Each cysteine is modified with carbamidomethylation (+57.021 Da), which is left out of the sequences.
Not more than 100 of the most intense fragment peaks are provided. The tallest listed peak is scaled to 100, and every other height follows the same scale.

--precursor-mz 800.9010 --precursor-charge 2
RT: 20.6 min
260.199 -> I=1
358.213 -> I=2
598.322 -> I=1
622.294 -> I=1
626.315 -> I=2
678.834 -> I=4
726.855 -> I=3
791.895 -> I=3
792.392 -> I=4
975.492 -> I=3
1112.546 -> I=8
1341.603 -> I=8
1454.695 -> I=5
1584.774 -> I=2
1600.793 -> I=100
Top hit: MLLMHSNNREDIK, probability 0.99
Mods: none
Elemental formula: C66H113N21O21S2
Calculated mass: 1599.7861 Da
Explained intensity: 99%
Bonds covered: 6 of 12
From protein: Elongation factor G (fusA, B8H414)
Taxon: Caulobacter vibrioides
Measured neutral mass: 1599.787 Da
Fragment matches:
- y2 +IK, 260.199
- y8, 975.492
- y9 +H, 1112.546
- y10 2+ +M, 622.294
- y11 2+ +L, 678.834
- b3 +MLL, 358.213
- b5 +MH, 626.315
- b11, 1341.603
- b12 +I, 1454.695
- y12-NH3 2+, 726.855
- a5, 598.322
- parent-H2O 2+, 791.895
- parent-NH3 2+, 792.392
- parent, 1600.793

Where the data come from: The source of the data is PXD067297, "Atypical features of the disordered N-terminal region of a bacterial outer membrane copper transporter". Taxonomy: Caulobacter vibrioides NA1000. Experimental condition: strain: NA1000; medium: PYE. Digested with trypsin. Note that the instrument was timsTOF Pro.